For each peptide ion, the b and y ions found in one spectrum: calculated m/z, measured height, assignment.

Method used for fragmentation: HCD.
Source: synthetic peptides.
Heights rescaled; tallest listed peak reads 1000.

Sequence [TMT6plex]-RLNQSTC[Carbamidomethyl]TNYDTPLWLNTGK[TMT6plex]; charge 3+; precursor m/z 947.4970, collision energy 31
1893.933: 30 b14
1683.796: 120 b12
1582.748: 120 b11
1536.826: 10 y11
1467.721: 30 b10
1373.763: 60 y10
1304.658: 40 b9
1258.736: 150 y9
1204.597: 30 b18^2
1190.615: 30 b8
1157.688: 430 y8
1154.073: 120 b17^2
1097.052: 200 b16^2
1089.567: 20 b7
1060.635: 90 y7
1040.510: 320 b15^2
929.537: 60 b6
890.928: 100 b13^2
876.462: 10 y13^2
842.402: 540 b12^2
791.878: 1000 b11^2
761.472: 590 y5
741.457: 20 b4
734.364: 140 b10^2
652.833: 170 b9^2
648.388: 720 y4
629.871: 40 y9^2
595.811: 30 b8^2
579.348: 220 y8^2
545.287: 20 b7^2
534.345: 250 y3
474.279: 40 y6^2
465.272: 30 b6^2
433.297: 240 y2
386.271: 20 b1
376.276: 60 y1

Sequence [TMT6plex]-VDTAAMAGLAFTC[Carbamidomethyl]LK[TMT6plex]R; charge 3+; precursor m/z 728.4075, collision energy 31
1124.645: 125 y7
1053.608: 250 y6
1005.052: 375 b15^2
946.487: 500 b8
927.992: 500 y15^2
906.539: 125 y5
870.479: 875 y14^2
819.955: 250 y13^2
818.428: 250 b6
784.436: 250 y12^2
748.918: 250 y11^2
687.387: 500 b5
683.397: 250 y10^2
647.879: 125 y9^2
616.350: 125 b4
562.826: 250 y7^2
545.313: 125 b3
527.307: 125 y6^2
444.266: 1000 b2
329.239: 500 b1
175.119: 625 y1

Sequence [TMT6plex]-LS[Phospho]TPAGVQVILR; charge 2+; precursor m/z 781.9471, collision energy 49
952.594: 150 y9
855.541: 110 y8
836.412: 70 b6
784.504: 60 y7
779.390: 30 b5
628.414: 70 y5
611.300: 40 b3
500.355: 90 y4
401.287: 120 y3
343.254: 560 b1
288.203: 200 y2
175.119: 1000 y1

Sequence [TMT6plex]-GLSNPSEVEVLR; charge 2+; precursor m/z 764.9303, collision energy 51
928.510: 30 y8
914.478: 120 b7
831.457: 10 y7
785.435: 90 b6
744.425: 20 y6
698.403: 40 b5
615.382: 80 y5
601.351: 1000 b4
516.314: 40 y4
487.308: 400 b3
400.276: 420 b2
387.271: 160 y3
288.203: 170 y2
287.192: 770 b1
175.119: 840 y1

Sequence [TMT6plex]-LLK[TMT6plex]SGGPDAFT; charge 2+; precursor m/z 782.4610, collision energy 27
1221.668: 40 y10
1108.584: 20 y9
1014.671: 20 b6
957.650: 10 b5
900.628: 20 b4
813.596: 40 b3
751.326: 10 y8
722.932: 700 b10^2
649.398: 480 b9^2
613.879: 1000 b8^2
550.251: 20 y5
507.839: 40 b6^2
479.328: 20 b5^2
456.338: 30 b2
343.254: 60 b1
267.134: 10 y2

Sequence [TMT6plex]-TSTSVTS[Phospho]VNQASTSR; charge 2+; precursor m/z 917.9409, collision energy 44
862.438: 160 y8
806.446: 140 b6
763.369: 210 y7
705.398: 780 b5
649.326: 130 y6
606.330: 1000 b4
521.268: 240 y5
519.298: 430 b3
450.231: 210 y4
418.250: 420 b2
363.199: 100 y3
331.218: 610 b1
262.151: 210 y2
175.119: 860 y1

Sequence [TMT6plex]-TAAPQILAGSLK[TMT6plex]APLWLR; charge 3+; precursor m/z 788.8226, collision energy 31
1440.889: 143 y11
1369.852: 286 y10
1112.714: 143 y7
1095.674: 428 b17^2
1039.132: 143 b16^2
1017.625: 286 y17^2
982.106: 143 y16^2
946.588: 1000 y15^2
946.093: 286 b15^2
841.024: 571 b13^2
811.488: 286 b6
805.506: 428 b12^2
777.490: 143 y12^2
755.456: 286 y6
720.948: 143 y11^2
698.403: 428 b5
685.430: 286 y10^2
684.419: 286 y5
473.292: 714 b3
402.255: 143 b2
331.218: 143 b1
175.119: 286 y1

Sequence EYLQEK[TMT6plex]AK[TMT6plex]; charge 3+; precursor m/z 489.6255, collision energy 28
669.413: 12 y7^2
587.882: 638 y6^2
534.256: 12 b4
531.340: 1000 y5^2
467.310: 975 y4^2
447.313: 387 y2
406.197: 38 b3
402.789: 538 y3^2
376.276: 213 y1
293.113: 213 b2